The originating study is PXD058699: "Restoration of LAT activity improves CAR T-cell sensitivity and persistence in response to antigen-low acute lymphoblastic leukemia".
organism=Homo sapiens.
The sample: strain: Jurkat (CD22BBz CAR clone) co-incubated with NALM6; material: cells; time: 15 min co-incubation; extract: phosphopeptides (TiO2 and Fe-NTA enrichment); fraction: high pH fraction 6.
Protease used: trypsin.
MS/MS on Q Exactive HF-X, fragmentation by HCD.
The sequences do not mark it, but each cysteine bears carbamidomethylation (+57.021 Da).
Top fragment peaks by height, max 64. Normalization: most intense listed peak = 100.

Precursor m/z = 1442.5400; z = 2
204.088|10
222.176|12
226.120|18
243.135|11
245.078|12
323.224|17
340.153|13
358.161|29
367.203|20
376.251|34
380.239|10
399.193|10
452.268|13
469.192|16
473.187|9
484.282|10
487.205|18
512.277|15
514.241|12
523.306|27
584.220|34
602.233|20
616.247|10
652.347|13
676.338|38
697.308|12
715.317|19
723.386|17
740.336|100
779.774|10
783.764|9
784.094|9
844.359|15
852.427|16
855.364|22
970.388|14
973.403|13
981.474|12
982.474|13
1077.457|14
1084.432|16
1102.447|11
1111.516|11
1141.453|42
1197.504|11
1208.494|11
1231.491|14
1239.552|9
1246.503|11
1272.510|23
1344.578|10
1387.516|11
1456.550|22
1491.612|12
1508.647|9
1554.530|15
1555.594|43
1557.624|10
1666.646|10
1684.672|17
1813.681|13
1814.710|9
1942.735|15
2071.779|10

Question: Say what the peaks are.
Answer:
367.20  y3 +GER(+6.02)
514.24  y4 +M(+15.99)
740.34  y6 +PE
855.36  y7 +D
970.39  y8 +D
1084.43  y9 +N
1141.45  y10 +G
1272.51  y11 +M
1387.52  y12 +D
1554.53  y13 +S(+79.97)
245.08  b2 +ED
358.16  b3 +L
487.21  b4 +E
602.23  b5 +D
715.32  b6 +L
844.36  b7 +E
973.40  b8 +E
1102.45  b9 +E
1231.49  b10 +E
676.34  y6-64
1077.46  y10-64
1208.49  y11-64
1456.55  y13-98
1684.67  y15-98
1942.74  y17-98
2071.78  y18-98
340.15  b3-18
469.19  b4-18
584.22  b5-18
697.31  b6-18
243.14  internal LE
473.19  internal DLED

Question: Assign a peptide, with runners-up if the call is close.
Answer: EDLEDLEEEEVS(+79.97)DMGNDDPEM(+15.99)GER(+6.02)
Confidence in the match: almost certain

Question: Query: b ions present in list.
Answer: b2, b3, b4, b5, b6, b7, b8, b9 and b10.

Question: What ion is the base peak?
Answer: At m/z 740.336: y6, corresponding to the last 6 residues (PEMGER), charge 1+.

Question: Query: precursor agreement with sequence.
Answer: By calculation the m/z is 1442.5356, which means an error of +3.0 ppm.